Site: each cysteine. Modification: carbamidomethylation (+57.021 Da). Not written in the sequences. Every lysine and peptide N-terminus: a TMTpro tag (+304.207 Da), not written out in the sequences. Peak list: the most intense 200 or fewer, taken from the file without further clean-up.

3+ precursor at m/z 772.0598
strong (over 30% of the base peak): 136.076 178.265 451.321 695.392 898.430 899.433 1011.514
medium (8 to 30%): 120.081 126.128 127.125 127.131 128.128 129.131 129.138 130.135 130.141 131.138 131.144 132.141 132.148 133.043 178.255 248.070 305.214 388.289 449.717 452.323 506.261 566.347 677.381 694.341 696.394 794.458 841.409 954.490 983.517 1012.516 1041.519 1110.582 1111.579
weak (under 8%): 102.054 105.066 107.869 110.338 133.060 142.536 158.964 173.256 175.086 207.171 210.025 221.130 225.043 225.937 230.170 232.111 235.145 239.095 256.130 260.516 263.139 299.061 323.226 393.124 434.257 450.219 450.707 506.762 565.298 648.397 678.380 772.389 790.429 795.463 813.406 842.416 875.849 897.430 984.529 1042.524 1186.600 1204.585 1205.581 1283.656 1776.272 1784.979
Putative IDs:
1) EMEFGIVYSCVEDK	99%
Chemical formula: C90[13C]14H162N18[15N]4O32S2 | Precursor mass error: +2.5 ppm | Matched intensity: 78% | Cleavages seen: 13 of 13 | Taxon: Mus musculus | Precursor neutral mass: 2313.158 Da | Stretches of unproven order: none
Identified fragments:
ion	m/z
Imm-E	102.05
Imm-F	120.08
reporter	126.13
reporter	127.13
reporter	127.13
reporter	128.13
reporter	129.13
reporter	129.14
reporter	130.14
reporter	130.14
reporter	131.14
reporter	131.14
reporter	132.14
reporter	132.15
Imm-C(cam)	133.04
Imm-Y	136.08
int. VY-CO	235.15
int. SC	248.07
int. VY	263.14
cleaved tag	305.21
b1	434.26
y1	451.32
y1 isotope	452.32
b2	565.30
y2	566.35
y3-H2O	677.38
y3-H2O isotope	678.38
b3	694.34
y3	695.39
y3 isotope	696.39
y4	794.46
y4 isotope	795.46
b4	841.41
b4 isotope	842.42
b5	898.43
b5 isotope	899.43
y5	954.49
a6	983.52
a6 isotope	984.53
b6	1011.51
b6 isotope	1012.52
y6	1041.52
y6 isotope	1042.52
b7	1110.58
b7 isotope	1111.58
y7	1204.59
y7 isotope	1205.58

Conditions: Sampled organism(s): Mus musculus. The sample: material: heart. The peptides result from digestion with trypsin. Spectra were acquired by HCD fragmentation; the instrument was Orbitrap Fusion Lumos.